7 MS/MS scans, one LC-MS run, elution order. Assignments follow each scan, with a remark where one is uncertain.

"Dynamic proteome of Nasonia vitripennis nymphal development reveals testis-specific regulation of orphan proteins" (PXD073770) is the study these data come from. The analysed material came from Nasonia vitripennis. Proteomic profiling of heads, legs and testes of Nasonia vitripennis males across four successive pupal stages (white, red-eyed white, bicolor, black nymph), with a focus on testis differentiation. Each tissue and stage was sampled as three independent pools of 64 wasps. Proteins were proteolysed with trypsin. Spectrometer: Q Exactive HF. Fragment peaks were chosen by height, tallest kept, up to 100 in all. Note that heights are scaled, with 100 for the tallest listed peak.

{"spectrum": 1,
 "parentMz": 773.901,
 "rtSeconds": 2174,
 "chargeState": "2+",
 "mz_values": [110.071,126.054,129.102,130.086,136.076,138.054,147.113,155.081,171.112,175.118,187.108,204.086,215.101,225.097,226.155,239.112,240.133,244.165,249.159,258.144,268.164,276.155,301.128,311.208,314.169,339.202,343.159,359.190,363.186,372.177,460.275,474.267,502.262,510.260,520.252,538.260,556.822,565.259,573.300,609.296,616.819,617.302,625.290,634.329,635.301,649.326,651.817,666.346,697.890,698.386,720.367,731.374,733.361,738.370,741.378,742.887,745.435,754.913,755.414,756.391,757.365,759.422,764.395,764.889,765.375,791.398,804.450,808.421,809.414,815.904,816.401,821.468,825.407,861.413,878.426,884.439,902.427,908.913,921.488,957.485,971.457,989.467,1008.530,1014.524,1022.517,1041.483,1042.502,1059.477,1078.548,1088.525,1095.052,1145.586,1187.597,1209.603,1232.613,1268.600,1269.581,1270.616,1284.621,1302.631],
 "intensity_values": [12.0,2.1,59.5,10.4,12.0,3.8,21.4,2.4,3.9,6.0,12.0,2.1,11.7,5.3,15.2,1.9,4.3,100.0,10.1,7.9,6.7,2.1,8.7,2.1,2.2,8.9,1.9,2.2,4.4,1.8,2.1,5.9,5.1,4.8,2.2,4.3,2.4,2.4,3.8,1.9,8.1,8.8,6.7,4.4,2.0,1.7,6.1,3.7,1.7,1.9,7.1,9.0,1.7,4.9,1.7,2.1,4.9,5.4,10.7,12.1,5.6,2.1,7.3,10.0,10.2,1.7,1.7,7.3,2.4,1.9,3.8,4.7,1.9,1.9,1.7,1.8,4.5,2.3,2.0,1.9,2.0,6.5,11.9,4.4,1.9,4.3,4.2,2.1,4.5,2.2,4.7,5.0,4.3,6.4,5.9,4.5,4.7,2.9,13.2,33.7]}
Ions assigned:
244.165 → y(2)
129.102 → y(1)-18
1302.631 → b(12)
147.113 → y(1)
226.155 → y(2)-18
1284.621 → b(12)-18
187.108 → a(2)
110.071 → imm. H
1008.530 → y(9)
215.101 → b(2)
130.086 → y(1)-17
764.889 → precursor-17^2
616.819 → y(11)^2
764.395 → precursor-18^2
808.421 → y(7)
720.367 → b(7)-18
625.290 → b(6)
651.817 → b(12)^2
1232.613 → y(11)
225.097 → internal-SH
1145.586 → y(10)
738.370 → b(7)
510.260 → a(5)
538.260 → b(5)
1187.597 → b(11)
1041.483 → b(10)-18
573.300 → y(10)^2
666.346 → y(12)^2
314.169 → b(3)
359.190 → y(3)
520.252 → b(5)-18
921.488 → y(8)
825.407 → b(8)
791.398 → y(7)-17
Top candidate: DVVSHSISSFKDPK via the M+1 peak
Confidence: 99%

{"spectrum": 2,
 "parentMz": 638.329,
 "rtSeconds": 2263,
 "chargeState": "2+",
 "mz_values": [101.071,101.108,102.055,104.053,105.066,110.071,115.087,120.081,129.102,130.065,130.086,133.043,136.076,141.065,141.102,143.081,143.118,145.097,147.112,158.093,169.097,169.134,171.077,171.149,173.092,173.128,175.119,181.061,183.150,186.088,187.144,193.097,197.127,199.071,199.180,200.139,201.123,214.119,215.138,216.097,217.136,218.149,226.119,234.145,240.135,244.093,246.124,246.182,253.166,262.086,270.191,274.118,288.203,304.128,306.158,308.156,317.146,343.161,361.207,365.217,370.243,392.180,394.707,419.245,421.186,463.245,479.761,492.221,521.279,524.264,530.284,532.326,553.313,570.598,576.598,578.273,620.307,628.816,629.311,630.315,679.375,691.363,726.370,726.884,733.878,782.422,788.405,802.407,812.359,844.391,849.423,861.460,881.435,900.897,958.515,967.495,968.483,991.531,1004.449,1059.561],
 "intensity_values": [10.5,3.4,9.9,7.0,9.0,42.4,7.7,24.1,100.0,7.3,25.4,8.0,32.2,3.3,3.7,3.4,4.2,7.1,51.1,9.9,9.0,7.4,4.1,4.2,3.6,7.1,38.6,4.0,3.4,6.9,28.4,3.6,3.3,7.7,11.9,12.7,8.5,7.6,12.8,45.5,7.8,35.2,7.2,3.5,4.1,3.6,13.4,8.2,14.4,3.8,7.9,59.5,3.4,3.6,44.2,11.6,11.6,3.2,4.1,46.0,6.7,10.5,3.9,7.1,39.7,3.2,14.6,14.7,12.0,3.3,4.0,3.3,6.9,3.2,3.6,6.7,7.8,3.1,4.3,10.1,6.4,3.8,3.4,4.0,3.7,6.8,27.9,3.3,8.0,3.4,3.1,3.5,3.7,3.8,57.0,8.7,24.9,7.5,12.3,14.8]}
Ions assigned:
958.515 → y(8)
216.097 → b(2)
175.119 → y(1)
1059.561 → y(9)
479.761 → y(8)^2
521.279 → y(9)-18^2
317.146 → b(3)
101.071 → imm. Q
158.093 → y(1)-17
270.191 → y(2)-18
199.071 → b(2)-17
419.245 → y(3)
104.053 → imm. M
629.311 → precursor-17^2
530.284 → y(9)^2
861.460 → y(7)
288.203 → y(2)
532.326 → y(4)
Top candidate: SQTPNNTIMIR via the M+1 peak
Confidence: 99%

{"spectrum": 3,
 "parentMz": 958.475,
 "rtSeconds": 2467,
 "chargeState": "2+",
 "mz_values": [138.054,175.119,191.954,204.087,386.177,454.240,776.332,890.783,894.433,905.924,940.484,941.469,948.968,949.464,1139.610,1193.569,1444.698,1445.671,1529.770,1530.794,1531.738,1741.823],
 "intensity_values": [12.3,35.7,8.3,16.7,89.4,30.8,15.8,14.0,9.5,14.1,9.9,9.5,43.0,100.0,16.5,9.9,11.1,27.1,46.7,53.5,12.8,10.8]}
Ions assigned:
949.464 → precursor-17^2
386.177 → b(3)
1529.770 → y(15)
948.968 → precursor-18^2
175.119 → y(1)
454.240 → y(4)-17
1139.610 → y(11)
776.332 → b(7)
1741.823 → y(17)-17
Top candidate: RNDGFGEAVSSPQVPQAR via the M+1 peak
Confidence: 60%

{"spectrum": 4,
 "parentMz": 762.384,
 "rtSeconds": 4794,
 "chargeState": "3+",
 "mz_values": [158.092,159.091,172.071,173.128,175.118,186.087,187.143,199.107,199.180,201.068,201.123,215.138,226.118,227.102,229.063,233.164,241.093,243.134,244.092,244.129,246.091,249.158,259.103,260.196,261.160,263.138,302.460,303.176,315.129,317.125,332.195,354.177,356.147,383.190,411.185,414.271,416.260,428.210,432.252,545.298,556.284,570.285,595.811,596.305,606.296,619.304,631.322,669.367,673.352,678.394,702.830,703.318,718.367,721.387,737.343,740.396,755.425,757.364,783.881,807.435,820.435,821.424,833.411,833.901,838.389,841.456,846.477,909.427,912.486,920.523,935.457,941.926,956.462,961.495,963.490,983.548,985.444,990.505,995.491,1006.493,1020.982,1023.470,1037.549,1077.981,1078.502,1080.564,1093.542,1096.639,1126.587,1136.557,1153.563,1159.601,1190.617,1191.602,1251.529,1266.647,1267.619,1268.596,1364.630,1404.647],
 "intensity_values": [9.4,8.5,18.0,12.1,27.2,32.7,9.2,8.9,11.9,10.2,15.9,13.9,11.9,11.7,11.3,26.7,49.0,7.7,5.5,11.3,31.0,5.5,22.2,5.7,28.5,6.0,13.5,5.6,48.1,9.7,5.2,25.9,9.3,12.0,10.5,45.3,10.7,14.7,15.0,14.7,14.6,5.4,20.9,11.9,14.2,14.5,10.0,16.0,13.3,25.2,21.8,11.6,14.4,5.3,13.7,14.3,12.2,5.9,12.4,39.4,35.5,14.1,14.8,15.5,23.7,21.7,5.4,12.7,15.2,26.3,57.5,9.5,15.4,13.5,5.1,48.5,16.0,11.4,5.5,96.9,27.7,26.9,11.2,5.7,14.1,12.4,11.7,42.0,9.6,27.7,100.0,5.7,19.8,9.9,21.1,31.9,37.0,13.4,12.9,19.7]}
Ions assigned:
807.435 → y(6)
175.118 → y(1)
920.523 → y(7)
678.394 → y(5)
1251.529 → b(11)
432.252 → y(3)
833.411 → y(14)^2
619.304 → b(5)
718.367 → b(6)
1078.502 → y(18)^2
1364.630 → b(12)
783.881 → y(13)^2
226.118 → b(2)-18
227.102 → b(2)-17
244.129 → b(2)
158.092 → y(1)-17
Top candidate: KDFEVVSDSEDLLEFVKER via the M+1 peak
Confidence: 99%

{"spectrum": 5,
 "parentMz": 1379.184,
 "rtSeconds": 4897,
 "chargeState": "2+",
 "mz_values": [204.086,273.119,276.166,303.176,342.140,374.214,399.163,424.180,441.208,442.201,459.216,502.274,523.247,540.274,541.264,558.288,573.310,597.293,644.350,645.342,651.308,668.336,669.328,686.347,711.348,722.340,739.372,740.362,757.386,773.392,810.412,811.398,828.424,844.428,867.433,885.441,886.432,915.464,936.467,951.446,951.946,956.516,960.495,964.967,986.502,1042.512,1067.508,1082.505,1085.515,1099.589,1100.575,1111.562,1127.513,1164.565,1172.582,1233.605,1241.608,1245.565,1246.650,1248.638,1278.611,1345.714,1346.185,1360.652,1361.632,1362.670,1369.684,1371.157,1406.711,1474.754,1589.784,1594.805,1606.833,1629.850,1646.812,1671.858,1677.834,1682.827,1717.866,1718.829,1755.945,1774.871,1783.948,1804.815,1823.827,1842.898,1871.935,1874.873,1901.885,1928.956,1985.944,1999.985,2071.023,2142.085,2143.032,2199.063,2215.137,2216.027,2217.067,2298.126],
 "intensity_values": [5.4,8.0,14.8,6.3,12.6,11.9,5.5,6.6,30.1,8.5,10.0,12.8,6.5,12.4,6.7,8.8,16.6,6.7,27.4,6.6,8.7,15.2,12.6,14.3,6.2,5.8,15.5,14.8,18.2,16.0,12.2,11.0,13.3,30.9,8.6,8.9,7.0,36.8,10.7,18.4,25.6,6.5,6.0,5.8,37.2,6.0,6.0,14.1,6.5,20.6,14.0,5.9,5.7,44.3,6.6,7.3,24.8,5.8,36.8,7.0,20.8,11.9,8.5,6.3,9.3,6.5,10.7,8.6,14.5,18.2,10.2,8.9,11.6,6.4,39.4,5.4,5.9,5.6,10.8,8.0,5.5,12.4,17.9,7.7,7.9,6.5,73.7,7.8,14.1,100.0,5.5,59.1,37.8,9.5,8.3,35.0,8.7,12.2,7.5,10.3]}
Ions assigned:
1928.956 → y(20)
1871.935 → y(19)
1999.985 → y(21)
1646.812 → y(16)
2071.023 → y(22)
986.502 → y(10)
915.464 → y(9)
1246.650 → y(12)
2199.063 → y(24)
844.428 → y(8)
441.208 → b(5)-18
644.350 → y(6)
1099.589 → y(11)
1474.754 → y(14)
757.386 → b(9)
573.310 → y(5)
773.392 → y(7)
739.372 → b(9)-18
668.336 → b(8)-18
740.362 → b(9)-17
686.347 → b(8)
828.424 → b(10)
502.274 → y(4)
669.328 → b(8)-17
342.140 → b(4)-18
540.274 → b(6)-18
1774.871 → y(18)
810.412 → b(10)-18
1345.714 → y(13)
374.214 → y(3)
811.398 → b(10)-17
1717.866 → y(17)
1369.684 → precursor-18^2
936.467 → y(19)^2
2298.126 → y(25)
1589.784 → y(15)
459.216 → b(5)
2142.085 → y(23)
885.441 → b(11)
558.288 → b(6)
867.433 → b(11)-18
442.201 → b(5)-17
273.119 → b(3)
1233.605 → y(27)-18^2
541.264 → b(6)-17
597.293 → b(7)-18
303.176 → y(2)
964.967 → y(20)^2
Top candidate: SNASVVGAAAGPGAGDEVFLAAAEAAQAQR via the M+1 peak
Confidence: 99%

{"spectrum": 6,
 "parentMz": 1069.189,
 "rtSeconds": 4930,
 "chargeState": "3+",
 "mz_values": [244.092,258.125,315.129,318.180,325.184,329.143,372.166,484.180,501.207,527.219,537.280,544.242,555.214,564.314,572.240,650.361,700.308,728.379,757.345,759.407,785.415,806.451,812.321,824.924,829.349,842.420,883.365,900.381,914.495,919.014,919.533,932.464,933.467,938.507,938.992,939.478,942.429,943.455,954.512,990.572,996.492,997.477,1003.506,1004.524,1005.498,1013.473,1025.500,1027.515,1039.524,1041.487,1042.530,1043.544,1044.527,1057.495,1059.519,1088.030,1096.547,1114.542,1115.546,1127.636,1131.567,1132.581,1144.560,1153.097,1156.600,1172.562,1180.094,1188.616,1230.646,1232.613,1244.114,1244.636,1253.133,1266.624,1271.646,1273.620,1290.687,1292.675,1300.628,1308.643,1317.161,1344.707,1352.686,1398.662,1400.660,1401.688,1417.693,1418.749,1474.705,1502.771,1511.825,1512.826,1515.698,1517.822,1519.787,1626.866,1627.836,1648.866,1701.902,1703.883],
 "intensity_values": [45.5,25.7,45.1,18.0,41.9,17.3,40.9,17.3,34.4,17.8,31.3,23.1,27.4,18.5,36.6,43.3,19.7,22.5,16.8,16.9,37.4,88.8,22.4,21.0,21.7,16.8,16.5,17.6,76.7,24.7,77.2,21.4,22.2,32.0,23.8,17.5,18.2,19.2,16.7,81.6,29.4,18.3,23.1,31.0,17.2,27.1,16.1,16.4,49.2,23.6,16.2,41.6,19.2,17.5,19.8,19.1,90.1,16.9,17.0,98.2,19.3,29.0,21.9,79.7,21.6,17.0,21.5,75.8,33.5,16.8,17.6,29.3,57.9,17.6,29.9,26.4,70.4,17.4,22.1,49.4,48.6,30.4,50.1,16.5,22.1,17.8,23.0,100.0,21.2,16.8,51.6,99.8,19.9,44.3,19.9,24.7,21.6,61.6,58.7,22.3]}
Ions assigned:
1418.749 → y(12)
1127.636 → y(10)
1096.547 → y(19)^2
806.451 → y(7)
990.572 → y(9)
1153.097 → y(20)^2
919.533 → y(8)
1188.616 → y(21)^2
1290.687 → y(11)
1648.866 → y(14)
1253.133 → y(22)^2
1352.686 → y(24)^2
1308.643 → y(23)-17^2
1039.524 → y(18)^2
1317.161 → y(23)^2
244.092 → internal-NE
315.129 → internal-ANE
1517.822 → y(13)
650.361 → y(5)
372.166 → b(3)
572.240 → b(5)
501.207 → b(4)
938.507 → y(16)^2
537.280 → y(4)
1244.636 → y(22)-17^2
555.214 → b(5)-17
1013.473 → b(9)
258.125 → b(2)
812.321 → b(7)-17
1144.560 → y(20)-17^2
829.349 → b(7)
1180.094 → y(21)-17^2
824.924 → y(14)^2
1515.698 → b(27)^2
700.308 → b(6)
1088.030 → y(19)-17^2
564.314 → y(10)^2
1244.114 → y(22)-18^2
900.381 → b(8)
329.143 → internal-EAQ
484.180 → b(4)-17
759.407 → y(13)^2
883.365 → b(8)-17
Top candidate: WANEAQEALNSDNIMVQYHALGVLYQAR via the M+1 peak
Confidence: 99%

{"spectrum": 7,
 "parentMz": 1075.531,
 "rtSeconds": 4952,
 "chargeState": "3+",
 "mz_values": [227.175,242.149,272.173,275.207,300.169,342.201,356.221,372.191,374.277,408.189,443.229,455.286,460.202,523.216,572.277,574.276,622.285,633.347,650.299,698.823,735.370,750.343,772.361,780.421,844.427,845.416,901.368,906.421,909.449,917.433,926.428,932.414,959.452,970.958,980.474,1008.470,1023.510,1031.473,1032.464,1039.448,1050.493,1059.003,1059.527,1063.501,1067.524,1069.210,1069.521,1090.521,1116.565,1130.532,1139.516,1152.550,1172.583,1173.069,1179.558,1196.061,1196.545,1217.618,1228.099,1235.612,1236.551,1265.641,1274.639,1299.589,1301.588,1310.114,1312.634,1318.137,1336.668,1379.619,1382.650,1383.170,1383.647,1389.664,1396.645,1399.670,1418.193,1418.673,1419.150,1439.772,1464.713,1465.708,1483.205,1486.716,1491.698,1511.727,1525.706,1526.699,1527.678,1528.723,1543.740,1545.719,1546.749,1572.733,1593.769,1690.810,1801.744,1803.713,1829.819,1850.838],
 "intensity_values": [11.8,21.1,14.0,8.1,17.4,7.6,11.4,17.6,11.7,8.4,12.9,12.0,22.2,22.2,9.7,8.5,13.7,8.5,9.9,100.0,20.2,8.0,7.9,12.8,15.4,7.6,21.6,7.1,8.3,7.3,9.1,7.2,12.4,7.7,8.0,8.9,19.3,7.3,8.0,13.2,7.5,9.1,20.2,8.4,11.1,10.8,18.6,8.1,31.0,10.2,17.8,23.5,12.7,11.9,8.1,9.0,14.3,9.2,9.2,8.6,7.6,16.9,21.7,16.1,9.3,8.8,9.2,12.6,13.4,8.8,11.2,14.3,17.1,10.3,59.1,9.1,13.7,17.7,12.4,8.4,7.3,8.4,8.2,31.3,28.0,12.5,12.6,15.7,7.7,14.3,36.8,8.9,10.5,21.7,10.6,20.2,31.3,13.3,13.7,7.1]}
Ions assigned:
1491.698 → y(26)^2
1152.550 → y(10)
242.149 → b(2)
1023.510 → y(9)
1069.521 → precursor-17^3
372.191 → b(3)-17
1418.193 → y(25)^2
1336.668 → y(12)
443.229 → b(4)-17
780.421 → y(7)
1172.583 → y(21)^2
1318.137 → y(23)^2
374.277 → y(3)
1382.650 → y(24)^2
1593.769 → y(14)
572.277 → b(5)-17
1228.099 → y(22)-17^2
1059.003 → y(19)^2
1008.470 → y(18)^2
633.347 → y(6)
1465.708 → y(13) isotope
1483.205 → y(26)-17^2
275.207 → y(2)
1090.521 → b(9)-17
750.343 → b(13)-18^2
970.958 → b(17)-18^2
845.416 → y(15)-17^2
1050.493 → y(19)-17^2
1464.713 → y(13)
Top candidate: QIFAEYQNITGHDIEQAIENEFSGDVKK via the M+1 peak
Confidence: 95%